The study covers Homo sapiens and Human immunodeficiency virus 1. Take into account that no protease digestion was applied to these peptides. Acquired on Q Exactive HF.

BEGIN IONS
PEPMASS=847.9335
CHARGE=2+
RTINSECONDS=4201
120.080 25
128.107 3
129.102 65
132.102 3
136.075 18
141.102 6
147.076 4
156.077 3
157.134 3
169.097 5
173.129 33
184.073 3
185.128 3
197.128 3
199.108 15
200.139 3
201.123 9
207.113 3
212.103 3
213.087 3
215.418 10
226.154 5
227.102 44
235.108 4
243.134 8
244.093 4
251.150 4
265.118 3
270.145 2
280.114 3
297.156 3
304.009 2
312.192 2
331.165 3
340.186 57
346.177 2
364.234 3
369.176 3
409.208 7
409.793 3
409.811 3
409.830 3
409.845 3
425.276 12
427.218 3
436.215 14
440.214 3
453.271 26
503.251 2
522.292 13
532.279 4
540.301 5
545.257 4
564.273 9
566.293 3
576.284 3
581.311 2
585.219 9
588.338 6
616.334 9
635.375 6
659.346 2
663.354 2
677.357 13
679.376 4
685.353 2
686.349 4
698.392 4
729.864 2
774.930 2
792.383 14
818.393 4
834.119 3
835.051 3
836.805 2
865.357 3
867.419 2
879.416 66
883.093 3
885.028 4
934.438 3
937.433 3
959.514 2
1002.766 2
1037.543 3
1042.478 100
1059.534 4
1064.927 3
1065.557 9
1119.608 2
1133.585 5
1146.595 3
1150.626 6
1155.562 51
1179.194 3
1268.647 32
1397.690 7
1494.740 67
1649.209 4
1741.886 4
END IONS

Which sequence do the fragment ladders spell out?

Since the precursor at m/z 847.9335 has charge 2+, its neutral mass is 1693.852 Da.

y series, reading in from the C-terminus, initial value water plus a proton (19.018):
y? 280.114: +261.096 = a gap consistent with F + N, or M(+15.99) + N
y? 436.215: +156.101 = R
y? 564.273: +128.058 = Q
y? 677.357: +113.084 = L/I
y? 792.383: +115.026 = D
y? 879.416: +87.033 = S
y? 1042.478: +163.062 = Y
y? 1155.562: +113.084 = L/I
y? 1268.647: +113.085 = L/I
y? 1397.690: +129.043 = E
y? 1494.740: +97.050 = P
The gap from the last y ion to the whole peptide (MH+) is 200.12, which corresponds to a gap consistent with L/I + S, or T + V

b ions read from the N-terminal end; the starting point is a proton (1.007):
b2 201.123: +200.116 = a gap consistent with L/I + S, or T + V
b4 427.218: +226.095 = a gap consistent with E + P
b5 540.301: +113.083 = L/I

Together the steps give [gap 200.116]PELLYSDLQR[gap 261.096], with each open stretch written as its mass. Each L may be isoleucine.

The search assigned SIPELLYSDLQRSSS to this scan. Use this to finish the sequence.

200.116 Da is SI, whose residues add up to 200.116.
261.096 Da is SSS, whose residues add up to 261.096.
Whole peptide: calculated 1693.852 Da, measured 1693.852.

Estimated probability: 99%
Labelled peaks:
280.114	y3
436.215	y4
564.273	y5
677.357	y6
792.383	y7
879.416	y8
440.214	y8++
1042.478	y9
1155.562	y10
1268.647	y11
1397.690	y12
1494.740	y13
201.123	b2
427.218	b4
540.301	b5
659.346	y6-H2O
409.208	b4-H2O
522.292	b5-H2O
635.375	b6-H2O
173.129	a2
227.102	int. PE
243.134	int. EL
340.186	int. IPE
453.271	int. IPEL
616.334	int. PELLY
136.075	imm(Y)
Likely interfering peptide: TPMFVVKAYLPVNES (2+, m/z 847.95): b2 199.108, y5 545.257, b5 576.284, b9 1037.543, y10 1119.608, b10 1150.626